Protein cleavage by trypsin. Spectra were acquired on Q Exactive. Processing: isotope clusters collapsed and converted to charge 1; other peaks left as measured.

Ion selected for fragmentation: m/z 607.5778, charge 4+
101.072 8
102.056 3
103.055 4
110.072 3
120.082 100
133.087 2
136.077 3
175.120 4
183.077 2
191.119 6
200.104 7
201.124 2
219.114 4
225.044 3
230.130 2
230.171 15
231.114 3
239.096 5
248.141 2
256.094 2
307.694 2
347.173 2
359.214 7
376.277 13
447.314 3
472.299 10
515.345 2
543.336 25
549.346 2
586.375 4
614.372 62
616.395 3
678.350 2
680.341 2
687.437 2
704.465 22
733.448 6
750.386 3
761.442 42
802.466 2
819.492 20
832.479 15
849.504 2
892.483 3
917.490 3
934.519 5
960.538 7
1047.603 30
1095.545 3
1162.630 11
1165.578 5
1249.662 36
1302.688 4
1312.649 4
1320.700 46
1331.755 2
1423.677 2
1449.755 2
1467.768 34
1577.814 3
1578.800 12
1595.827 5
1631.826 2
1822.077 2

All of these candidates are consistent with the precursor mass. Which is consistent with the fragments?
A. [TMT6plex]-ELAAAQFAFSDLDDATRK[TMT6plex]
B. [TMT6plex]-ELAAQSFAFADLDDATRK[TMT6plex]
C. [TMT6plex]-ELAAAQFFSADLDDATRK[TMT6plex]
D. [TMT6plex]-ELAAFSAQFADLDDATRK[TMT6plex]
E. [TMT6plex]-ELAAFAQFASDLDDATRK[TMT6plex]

The answer is [TMT6plex]-ELAAFAQFASDLDDATRK[TMT6plex], option E.

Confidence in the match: 99%
Marked peaks: 120.082 is imm(F) | 614.372 is b4 | 1320.700 is y10 | 761.442 is b5 | 1249.662 is y9 | 1467.768 is y11 | 1047.603 is y7 | 543.336 is b3 | 704.465 is y4 | 819.492 is y5 | 230.171 is cleaved tag | 832.479 is b6 | 376.277 is y1 | 1578.800 is y12-NH3 | 1162.630 is y8 | 472.299 is b2 | 101.072 is imm(Q) | 960.538 is b7 | 200.104 is internal AQ | 359.214 is b1 | 191.119 is internal AF-CO | 733.448 is a5 | 1595.827 is y12 | 934.519 is y6 | 219.114 is internal AF | 1302.688 is y10-H2O | 586.375 is a4 | 917.490 is y6-NH3 | 616.395 is y3-NH3 | 102.056 is imm(E) | 1577.814 is y12-H2O | 515.345 is a3 | 802.466 is y5-NH3 | 347.173 is internal FAQ | 1449.755 is y11-H2O | 687.437 is y4-NH3